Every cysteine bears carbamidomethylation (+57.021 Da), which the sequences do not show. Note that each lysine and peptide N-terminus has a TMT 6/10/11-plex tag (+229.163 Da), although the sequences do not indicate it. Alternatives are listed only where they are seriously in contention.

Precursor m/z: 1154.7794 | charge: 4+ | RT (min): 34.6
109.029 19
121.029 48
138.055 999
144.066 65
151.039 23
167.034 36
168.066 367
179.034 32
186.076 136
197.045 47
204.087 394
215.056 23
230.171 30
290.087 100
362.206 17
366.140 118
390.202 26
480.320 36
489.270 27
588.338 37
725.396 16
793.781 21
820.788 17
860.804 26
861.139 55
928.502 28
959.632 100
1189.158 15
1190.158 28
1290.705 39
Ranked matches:
1) CVVHYENSTVPEKK carrying about 2239 Da of N-glycan of unsettled composition (0.90)
Neutral mass: 4615.088 Da
Assignments: 138.055 HexNAc fragment, 144.066 HexNAc fragment, 168.066 HexNAc-2H2O, 186.076 HexNAc-H2O, 204.087 HexNAc, 230.171 cleaved tag, 362.206 a1, 366.140 HexHexNAc, 390.202 b1, 480.320 y4++, 489.270 b2, 588.338 b3, 725.396 b4, 860.804 Y1+++, 861.139 Y1+++ iso1, 928.502 Y2+++, 959.632 y4, 1189.158 Y0++, 1290.705 Y1++

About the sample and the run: The sample derives from Mus musculus. Conditions of this sample: strain: C57BL/6 background; material: tibialis anterior muscle; health: mixed: healthy and Duchenne muscular dystrophy models; time: 16 weeks of age; multiplexed genotypes: wild type, mdx, mdx52 (3 mice each); fraction: IEF fraction 41. Proteins were digested with trypsin. Peptides were fragmented with HCD and the spectra were recorded on Q Exactive.